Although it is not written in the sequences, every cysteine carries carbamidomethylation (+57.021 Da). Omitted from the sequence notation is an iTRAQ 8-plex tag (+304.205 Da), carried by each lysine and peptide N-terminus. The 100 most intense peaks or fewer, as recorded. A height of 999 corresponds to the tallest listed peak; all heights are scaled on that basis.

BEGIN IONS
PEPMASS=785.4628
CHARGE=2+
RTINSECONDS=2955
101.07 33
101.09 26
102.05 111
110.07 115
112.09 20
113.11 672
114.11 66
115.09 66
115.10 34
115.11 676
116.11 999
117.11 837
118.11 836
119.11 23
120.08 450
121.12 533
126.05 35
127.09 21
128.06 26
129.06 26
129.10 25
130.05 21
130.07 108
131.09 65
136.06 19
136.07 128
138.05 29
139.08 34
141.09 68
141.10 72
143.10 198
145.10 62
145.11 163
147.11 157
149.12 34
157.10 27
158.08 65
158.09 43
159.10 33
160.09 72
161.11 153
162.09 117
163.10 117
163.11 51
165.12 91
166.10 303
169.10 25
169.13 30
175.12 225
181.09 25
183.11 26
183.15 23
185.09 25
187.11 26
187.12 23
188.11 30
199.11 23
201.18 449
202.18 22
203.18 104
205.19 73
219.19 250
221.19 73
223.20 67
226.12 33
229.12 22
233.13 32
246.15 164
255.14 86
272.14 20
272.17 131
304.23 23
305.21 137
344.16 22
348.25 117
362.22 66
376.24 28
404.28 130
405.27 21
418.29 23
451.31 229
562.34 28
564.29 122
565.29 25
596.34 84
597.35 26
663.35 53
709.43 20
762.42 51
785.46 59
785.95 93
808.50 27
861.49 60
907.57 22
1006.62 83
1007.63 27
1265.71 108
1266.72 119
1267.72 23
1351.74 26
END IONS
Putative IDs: {"GSDVVVIPAGVPR": "99%"}
PTMs: only the fixed ones | Elemental formula: C63[13C]7H120N19[15N]O20 | Share of listed intensity explained: 51% | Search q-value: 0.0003 | Source protein: Malate dehydrogenase, mitochondrial (Mdh2, Q9VEB1) | Protein positions: 92-104 | Protein's organism: Drosophila melanogaster | Observed mass: 1568.911 Da
Annotated peaks: 175.12 = y1 | 272.17 = y2 | 596.34 = y6 | 709.43 = y7 | 808.50 = y8 | 907.57 = y9 | 1006.62 = y10 | 362.22 = b1 | 564.29 = b3 | 663.35 = b4 | 762.42 = b5 | 861.49 = b6 | 158.09 = y1-NH3 | 255.14 = y2-NH3 | 785.46 = p^2 | 112.09 = immonium R-NH3 | 305.21 = cleaved tag | 113.11 = reporter | 114.11 = reporter | 115.11 = reporter | 116.11 = reporter | 117.11 = reporter | 118.11 = reporter | 119.11 = reporter | 121.12 = reporter | 565.29 = b3 isotope | 597.35 = y6 isotope | 1007.63 = y10 isotope

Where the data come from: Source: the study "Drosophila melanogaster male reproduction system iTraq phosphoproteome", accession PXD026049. Organism: Drosophila melanogaster. The study asks how Wolbachia (wMel) infection changes the phosphoproteome of the male reproductive system of Drosophila melanogaster, in relation to spermatogenesis. Male reproductive systems from Wolbachia-infected flies and uninfected (Wolbachia-free) flies were compared in three biological replicates each using iTRAQ labelling and phosphopeptide enrichment. Sample details: material: male reproductive system (testis, accessory gland, ejaculatory duct, ejaculatory bulb); extract: TiO2 phosphopeptide enrichment; mixed conditions: Wolbachia wMel-infected and uninfected males, 3 replicates each. The peptides come from proteins digested with trypsin. The measurements used Q Exactive HF as the mass spectrometer and HCD for fragmentation.